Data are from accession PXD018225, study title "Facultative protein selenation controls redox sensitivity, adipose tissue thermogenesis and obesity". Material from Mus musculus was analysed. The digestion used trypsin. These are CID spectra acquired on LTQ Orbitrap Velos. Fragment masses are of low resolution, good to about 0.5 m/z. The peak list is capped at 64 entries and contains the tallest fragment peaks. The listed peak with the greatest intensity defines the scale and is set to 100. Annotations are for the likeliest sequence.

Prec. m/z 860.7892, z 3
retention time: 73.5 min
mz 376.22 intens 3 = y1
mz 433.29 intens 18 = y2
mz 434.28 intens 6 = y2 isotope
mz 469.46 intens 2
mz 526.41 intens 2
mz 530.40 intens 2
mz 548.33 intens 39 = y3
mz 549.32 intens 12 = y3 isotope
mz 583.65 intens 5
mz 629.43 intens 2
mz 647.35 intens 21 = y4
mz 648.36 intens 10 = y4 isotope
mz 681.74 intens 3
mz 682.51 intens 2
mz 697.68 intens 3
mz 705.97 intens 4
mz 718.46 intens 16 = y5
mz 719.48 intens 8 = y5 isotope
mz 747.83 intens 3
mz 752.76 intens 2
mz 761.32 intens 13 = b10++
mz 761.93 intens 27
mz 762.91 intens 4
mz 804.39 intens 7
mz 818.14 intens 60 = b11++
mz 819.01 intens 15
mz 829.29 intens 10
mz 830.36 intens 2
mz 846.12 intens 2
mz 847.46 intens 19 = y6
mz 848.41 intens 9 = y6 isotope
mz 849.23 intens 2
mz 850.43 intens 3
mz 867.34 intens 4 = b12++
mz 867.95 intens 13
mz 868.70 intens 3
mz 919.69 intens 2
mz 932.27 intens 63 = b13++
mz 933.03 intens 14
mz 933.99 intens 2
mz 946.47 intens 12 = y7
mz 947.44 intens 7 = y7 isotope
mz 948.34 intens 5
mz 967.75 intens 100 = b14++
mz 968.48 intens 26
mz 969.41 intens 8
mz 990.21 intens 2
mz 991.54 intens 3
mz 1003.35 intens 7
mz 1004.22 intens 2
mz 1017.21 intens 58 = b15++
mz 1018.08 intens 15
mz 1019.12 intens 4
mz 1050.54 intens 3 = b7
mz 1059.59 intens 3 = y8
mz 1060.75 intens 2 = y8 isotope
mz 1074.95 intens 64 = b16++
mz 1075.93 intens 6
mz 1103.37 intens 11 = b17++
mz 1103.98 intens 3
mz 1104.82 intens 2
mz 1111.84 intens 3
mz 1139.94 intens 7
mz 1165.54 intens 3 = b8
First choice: [TMT6plex]-ALHEQEIDC[Nethylmaleimide]QLVEAVDGK[TMT6plex], 0.99
Modifications: a TMT 6/10/11-plex tag on the N-terminus, N-ethylmaleimide on C9 and a TMT 6/10/11-plex tag on K18
Calculated mass: 2579.3307 Da
Error: +5.8 ppm
Bond coverage: 10 of 17
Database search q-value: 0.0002
Source protein: Procollagen galactosyltransferase 1 (Colgalt1, Q8K297)
Protein positions: 356-373
Observed mass: 2579.346 Da
Residues the ladder does not order: A1-I7, C9-Q10